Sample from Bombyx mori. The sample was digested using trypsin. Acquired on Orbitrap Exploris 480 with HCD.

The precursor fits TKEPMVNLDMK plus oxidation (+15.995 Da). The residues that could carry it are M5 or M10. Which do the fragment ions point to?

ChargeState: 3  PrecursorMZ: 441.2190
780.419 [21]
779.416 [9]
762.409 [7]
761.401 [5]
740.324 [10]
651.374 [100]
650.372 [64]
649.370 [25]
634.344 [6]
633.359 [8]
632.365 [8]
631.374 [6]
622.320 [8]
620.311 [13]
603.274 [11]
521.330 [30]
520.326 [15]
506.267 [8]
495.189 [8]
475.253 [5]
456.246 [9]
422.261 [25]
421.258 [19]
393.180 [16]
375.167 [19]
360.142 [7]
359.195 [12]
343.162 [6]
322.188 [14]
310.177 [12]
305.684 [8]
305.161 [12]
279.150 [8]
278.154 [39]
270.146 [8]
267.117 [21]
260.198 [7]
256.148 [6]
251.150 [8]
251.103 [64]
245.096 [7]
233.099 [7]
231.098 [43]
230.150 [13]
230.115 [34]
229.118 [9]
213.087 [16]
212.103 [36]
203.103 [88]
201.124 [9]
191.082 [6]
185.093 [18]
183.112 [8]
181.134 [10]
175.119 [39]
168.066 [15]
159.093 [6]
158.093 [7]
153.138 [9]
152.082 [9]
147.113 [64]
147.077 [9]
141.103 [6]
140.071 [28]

Assigned site M5: TKEPM[Oxidation]VNLDMK. Ion evidence (y2 at 278.154, y3 at 393.180 and y5 at 620.311) fits M5, not M10.

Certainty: good
Fragment assignments:
147.113,y1
278.154,y2
393.180,y3
506.267,y4
620.311,y5
230.150,b2
359.195,b3
456.246,b4
603.274,b5
375.167,y3-H2O
343.162,b6-NH3 2+